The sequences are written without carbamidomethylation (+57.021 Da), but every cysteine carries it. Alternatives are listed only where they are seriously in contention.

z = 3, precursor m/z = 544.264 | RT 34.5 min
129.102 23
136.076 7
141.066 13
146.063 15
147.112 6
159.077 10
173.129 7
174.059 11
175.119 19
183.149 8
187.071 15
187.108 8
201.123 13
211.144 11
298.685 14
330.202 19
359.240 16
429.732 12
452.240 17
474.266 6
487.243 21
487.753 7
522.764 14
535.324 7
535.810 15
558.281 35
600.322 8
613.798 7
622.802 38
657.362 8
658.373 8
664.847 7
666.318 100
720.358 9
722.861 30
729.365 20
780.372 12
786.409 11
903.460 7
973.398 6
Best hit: ADLSEAAN[+0.9840]RNNDALR - 85% or ADLSEAANRNN[+0.9840]DALR - 10% or ADLSEAANRN[+0.9840]NDALR - 5%
The site of the modification is ambiguous.
Elemental formula: C64H107N23O27
Monoisotopic mass: 1629.7707 Da
From protein: Vimentin (VIM, P08670)
Protein positions: 296-310
Neutral mass: 1629.770 Da
Order not shown by the fragments: R9-N11, A13-L14
Interpreted peaks (best match): a_2 = 159.077; int LS-28 = 173.129; y_1 = 175.119; b_2 = 187.071; int LS = 201.123; y_3 = 359.240; y_7^2 = 429.732; y_4 = 474.266; y_8^2 = 487.243; y_9^2 = 522.764; y_10^2 = 558.281; y_11-18^2 = 613.798; y_11^2 = 622.802; y_12^2 = 666.318; y_13^2 = 722.861; y_14^2 = 780.372

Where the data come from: The sample was taken from Homo sapiens. Conditions of this sample: material: lung tissue; clinical group: lung adenocarcinoma tumor; method: nanoLC-MS/MS, Q Exactive Plus, data-dependent, label-free. The technique used to fragment the peptides was HCD.